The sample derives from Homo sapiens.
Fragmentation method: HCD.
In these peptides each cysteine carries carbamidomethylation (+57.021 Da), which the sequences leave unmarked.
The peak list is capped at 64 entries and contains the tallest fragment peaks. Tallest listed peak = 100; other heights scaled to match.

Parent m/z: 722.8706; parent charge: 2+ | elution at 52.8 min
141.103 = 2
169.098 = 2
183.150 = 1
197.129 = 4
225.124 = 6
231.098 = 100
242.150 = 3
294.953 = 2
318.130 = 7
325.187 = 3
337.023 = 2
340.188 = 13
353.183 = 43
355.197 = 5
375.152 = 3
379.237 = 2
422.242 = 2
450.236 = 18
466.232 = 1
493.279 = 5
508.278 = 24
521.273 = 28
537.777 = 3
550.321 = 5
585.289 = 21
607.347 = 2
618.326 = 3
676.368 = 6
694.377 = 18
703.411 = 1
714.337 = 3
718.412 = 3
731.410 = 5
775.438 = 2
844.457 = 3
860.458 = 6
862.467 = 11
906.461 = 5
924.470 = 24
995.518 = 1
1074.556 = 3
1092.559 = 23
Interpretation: (pyro)-QLQPAPLEPLGSPD - 99%
Calculated monoisotopic mass: 1443.7246 Da
Error: +1.4 ppm
Cleavages seen: 10 of 13
Species: Homo sapiens
Measured neutral mass: 1443.727 Da
Order taken from the database: Q1-L2, P9-L10, P13-D14
Fragment annotation:
- 231.10: y2
- 318.13: y3
- 375.15: y4
- 585.29: y6
- 714.34: y7
- 924.47: y9
- 1092.56: y11
- 225.12: b2
- 353.18: b3
- 450.24: b4
- 521.27: b5
- 618.33: b6
- 731.41: b7
- 860.46: b8
- 906.46: y9-H2O
- 1074.56: y11-H2O
- 197.13: a2
- 325.19: a3
- 422.24: a4
- 493.28: a5
- 703.41: a7
- 141.10: internal PA-CO
- 169.10: internal PA
- 242.15: internal LQ
- 340.19: internal PLE
- 355.20: internal PLGS
- 379.24: internal PAPL
- 508.28: internal PAPLE
- 550.32: internal PLEPL
- 607.35: internal PLEPLG